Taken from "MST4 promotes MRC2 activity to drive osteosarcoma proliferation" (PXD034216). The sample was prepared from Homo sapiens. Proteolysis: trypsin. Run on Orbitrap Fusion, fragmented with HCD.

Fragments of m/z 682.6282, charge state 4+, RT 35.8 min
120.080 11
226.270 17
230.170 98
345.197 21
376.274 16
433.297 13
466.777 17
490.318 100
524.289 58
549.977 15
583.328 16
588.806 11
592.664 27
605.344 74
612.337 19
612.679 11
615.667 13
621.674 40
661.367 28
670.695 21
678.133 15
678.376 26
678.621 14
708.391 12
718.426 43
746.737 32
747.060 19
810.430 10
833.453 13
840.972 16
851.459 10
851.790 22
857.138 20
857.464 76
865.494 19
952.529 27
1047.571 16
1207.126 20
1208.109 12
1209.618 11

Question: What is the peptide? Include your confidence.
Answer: (tmt)-DK(tmt)TEDENK(tmt)QSFLDGGK(tmt)
Estimated probability: 0.99

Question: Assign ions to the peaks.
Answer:
m/z 120.08: Imm-F
m/z 230.17: whole tag
m/z 345.20: b(1)
m/z 376.27: y(1)
m/z 433.30: y(2)
m/z 466.78: b(4) 2+
m/z 490.32: y(3)
m/z 524.29: b(5) 2+
m/z 549.98: b(8) 3+
m/z 588.81: b(6) 2+
m/z 592.66: b(9) 3+
m/z 605.34: y(4)
m/z 621.67: b(10) 3+
m/z 670.70: b(11) 3+
m/z 678.13: p-H2O 4+
m/z 678.38: p-NH3 4+
m/z 678.62: p-NH3 4+ isotope
m/z 708.39: b(12) 3+
m/z 718.43: y(5)
m/z 746.74: b(13) 3+
m/z 840.97: y(11) 2+
m/z 865.49: y(6)
m/z 952.53: y(7)
m/z 1047.57: b(5)

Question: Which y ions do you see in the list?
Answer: y1, y2, y3, y4, y5, y6, y7 and y11.